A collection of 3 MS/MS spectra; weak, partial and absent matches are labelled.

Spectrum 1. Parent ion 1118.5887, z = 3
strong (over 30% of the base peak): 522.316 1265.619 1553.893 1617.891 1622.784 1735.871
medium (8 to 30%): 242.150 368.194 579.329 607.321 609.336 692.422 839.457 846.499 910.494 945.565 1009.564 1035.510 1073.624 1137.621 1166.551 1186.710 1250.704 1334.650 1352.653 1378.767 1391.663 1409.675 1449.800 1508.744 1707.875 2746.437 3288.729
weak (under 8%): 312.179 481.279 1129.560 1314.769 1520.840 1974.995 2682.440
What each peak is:
  312.179 y2
  522.316 y4
  692.422 y6
  839.457 y7
  910.494 y8
  1009.564 y9
  1137.621 y10
  1250.704 y11
  1378.767 y12
  1449.800 y13
  1520.840 y14
  1617.891 y15
  2746.437 y26
  242.150 b2
  607.321 b5
  1035.510 b9
  1166.551 b10
  1265.619 b11
  1352.653 b12
  1409.675 b13
  1508.744 b14
  1622.784 b15
  1735.871 b16
  1974.995 b19
  846.499 y8-CH4SO
  945.565 y9-CH4SO
  1073.624 y10-CH4SO
  1186.710 y11-CH4SO
  1314.769 y12-CH4SO
  1553.893 y15-CH4SO
  2682.440 y26-CH4SO
  1334.650 b12-H2O
  1391.663 b13-H2O
  579.329 a5
  1707.875 a16
  368.194 PAAQ internal
  481.279 PAAQL internal
  609.336 PAAQLQ internal
What it could be: {"LQVEHPTTEMVSGVNLPAAQLQVAM(+15.99)GIPLHR at M+1": 0.99}

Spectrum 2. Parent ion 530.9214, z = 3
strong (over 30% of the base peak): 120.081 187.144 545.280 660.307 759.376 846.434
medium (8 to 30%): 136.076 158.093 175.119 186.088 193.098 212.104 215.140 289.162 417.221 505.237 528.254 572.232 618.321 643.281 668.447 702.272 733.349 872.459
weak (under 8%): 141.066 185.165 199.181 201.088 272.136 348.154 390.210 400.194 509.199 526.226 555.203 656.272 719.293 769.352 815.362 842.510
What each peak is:
  175.119 y1
  289.162 y2
  417.221 y3
  545.280 y4
  660.307 y5
  759.376 y6
  872.459 y7
  186.088 b2
  572.232 b6
  272.136 y2-NH3
  400.194 y3-NH3
  528.254 y4-NH3
  643.281 y5-NH3
  555.203 b6-NH3
  702.272 b7-NH3
  815.362 b8-NH3
  158.093 a2
  201.088 T(+27.99)A internal
  348.154 AEF internal
  120.081 imm. F
What it could be: {"NAGT(+27.99)AEFLVDQQNR": 0.75, "(+27.99)-NAGTAEFLVDQQNR": 0.10}
The doubt is over which residue is modified.

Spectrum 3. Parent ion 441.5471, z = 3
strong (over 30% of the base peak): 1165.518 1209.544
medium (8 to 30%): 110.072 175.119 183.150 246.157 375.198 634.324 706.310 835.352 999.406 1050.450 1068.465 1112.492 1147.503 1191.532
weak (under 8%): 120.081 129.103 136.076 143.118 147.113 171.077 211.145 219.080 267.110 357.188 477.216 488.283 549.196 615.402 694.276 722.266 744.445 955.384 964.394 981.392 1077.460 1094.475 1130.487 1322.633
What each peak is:
  175.119 y1
  246.157 y2
  375.198 y3
  488.283 y4
  999.406 y8
  1112.492 y9
  1209.544 y10
  211.145 b2
  835.352 b7
  357.188 y3-H2O
  981.392 y8-H2O
  1094.475 y9-H2O
  1191.532 y10-H2O
  183.150 a2
  1322.633 precursor
  722.266 PLTQDE(+37.95) internal
What it could be: {"LPLTQDEIEAR with a calcium ion in place of two protons (+37.947 Da); the site is not settled": 0.90}

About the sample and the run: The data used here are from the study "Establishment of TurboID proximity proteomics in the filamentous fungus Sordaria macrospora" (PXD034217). Biological source: Sordaria macrospora. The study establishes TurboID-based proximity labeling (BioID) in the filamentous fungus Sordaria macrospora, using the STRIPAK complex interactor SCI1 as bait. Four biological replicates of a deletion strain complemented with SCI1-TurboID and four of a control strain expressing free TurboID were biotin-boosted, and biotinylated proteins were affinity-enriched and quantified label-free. Sample conditions: material: mycelium; medium: Sordaria Westergaard's medium with 50 nM biotin and 40 mg/L arginine; time: 4 days growth; treatment: biotin boost 10 µM, 30 min; extract: biotin affinity purification (Strep-Tactin). The digestion used trypsin. The mass spectrometer was Q Exactive HF. Where isotope peaks gave a fragment's charge, it was converted to its singly charged m/z.